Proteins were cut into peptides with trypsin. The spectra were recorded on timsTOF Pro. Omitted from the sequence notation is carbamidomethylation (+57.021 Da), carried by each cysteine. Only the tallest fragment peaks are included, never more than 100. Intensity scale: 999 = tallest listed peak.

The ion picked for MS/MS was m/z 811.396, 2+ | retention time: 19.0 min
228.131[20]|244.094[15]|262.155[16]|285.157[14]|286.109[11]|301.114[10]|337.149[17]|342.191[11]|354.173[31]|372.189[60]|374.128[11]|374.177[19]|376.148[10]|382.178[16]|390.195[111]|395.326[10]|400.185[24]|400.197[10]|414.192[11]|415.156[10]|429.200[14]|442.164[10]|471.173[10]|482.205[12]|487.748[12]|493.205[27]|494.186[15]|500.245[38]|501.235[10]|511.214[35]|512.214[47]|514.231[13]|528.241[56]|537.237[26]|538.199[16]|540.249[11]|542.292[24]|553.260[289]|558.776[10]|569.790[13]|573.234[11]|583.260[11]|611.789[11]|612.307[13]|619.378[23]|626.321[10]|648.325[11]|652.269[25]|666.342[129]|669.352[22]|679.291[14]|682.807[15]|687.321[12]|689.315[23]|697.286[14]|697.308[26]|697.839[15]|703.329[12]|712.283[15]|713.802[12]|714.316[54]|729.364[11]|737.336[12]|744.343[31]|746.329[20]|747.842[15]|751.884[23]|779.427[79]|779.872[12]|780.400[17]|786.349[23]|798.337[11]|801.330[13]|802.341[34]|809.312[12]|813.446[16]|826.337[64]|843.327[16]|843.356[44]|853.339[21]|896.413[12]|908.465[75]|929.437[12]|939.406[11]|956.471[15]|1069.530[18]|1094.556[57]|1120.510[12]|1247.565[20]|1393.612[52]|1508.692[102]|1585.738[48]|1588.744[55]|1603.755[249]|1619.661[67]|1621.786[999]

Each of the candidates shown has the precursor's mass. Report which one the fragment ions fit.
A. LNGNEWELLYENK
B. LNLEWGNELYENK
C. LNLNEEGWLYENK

Pick A, LNGNEWELLYENK. The b and y ions that match come to 15 for A, 7 for B and 7 for C.

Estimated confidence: 99%
Ions assigned:
mz,ion
1621.786,p
553.260,y4
666.342,y5
390.195,y3
1508.692,y12
779.427,y6
908.465,y7
826.337,b7-NH3
372.189,y3-H2O
1094.556,y8
528.241,b5
714.316,b6
843.356,b7
500.245,a5
511.214,b5-NH3
542.292,int(WELL)
689.315,y11-NH3++
746.329,y12-NH3++
228.131,b2
1069.530,b9
382.178,b4-NH3
697.839,y11++
285.157,b3
697.286,b6-NH3
612.307,y9++
939.406,b8-NH3
648.325,y5-H2O
415.156,int(NGNE)
301.114,int(GNE)